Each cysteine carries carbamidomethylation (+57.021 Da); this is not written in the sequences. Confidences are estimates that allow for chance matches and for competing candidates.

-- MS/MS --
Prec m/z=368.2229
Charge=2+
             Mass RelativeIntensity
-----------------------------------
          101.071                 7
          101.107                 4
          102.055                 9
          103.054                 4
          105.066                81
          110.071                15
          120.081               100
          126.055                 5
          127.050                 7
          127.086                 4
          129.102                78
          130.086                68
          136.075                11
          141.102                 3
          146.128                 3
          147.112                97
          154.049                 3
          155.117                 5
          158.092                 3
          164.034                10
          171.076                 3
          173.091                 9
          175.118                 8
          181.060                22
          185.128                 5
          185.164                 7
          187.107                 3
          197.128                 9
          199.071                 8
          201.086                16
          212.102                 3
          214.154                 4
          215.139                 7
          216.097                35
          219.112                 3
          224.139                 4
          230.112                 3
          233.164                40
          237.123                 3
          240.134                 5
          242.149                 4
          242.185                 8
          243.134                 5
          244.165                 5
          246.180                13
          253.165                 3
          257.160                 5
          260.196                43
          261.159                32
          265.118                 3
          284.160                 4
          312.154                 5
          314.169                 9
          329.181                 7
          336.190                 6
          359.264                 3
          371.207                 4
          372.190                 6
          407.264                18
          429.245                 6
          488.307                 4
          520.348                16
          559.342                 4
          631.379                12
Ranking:
1. GSALFIK - high
Monoisotopic mass: 734.4327 Da
Precursor mass error: -1.9 ppm
Protein match: Serine (or cysteine) peptidase inhibitor, clade A, member 3A (Serpina3a, F1M8F5)
Precursor neutral mass: 734.431 Da
Peptide ends: one end was not made by the enzyme
Order not shown by the fragments: G1-A3
What each peak is:
imm K 101.11
imm F 120.08
b2-H2O 127.05
y1-H2O 129.10
y1-NH3 130.09
y1 147.11
int(AL) 185.13
b3 216.10
int(LF-CO) 233.16
y2-H2O 242.19
y2 260.20
int(LF) 261.16
b4 329.18
y3 407.26
y4 520.35

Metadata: The sample was prepared from Rattus norvegicus. The study defines the protein composition of scent marks deposited by female rats and compares it with voided urine and clitoral gland extracts to identify the tissue origin of scent proteins. Samples come from Brown Norway and Wistar Han laboratory females and from wild-caught females, and were analysed by label-free quantitative proteomics. Recorded for this sample: method: nanoLC-MS/MS, data-dependent acquisition, label-free. Proteins were digested with trypsin.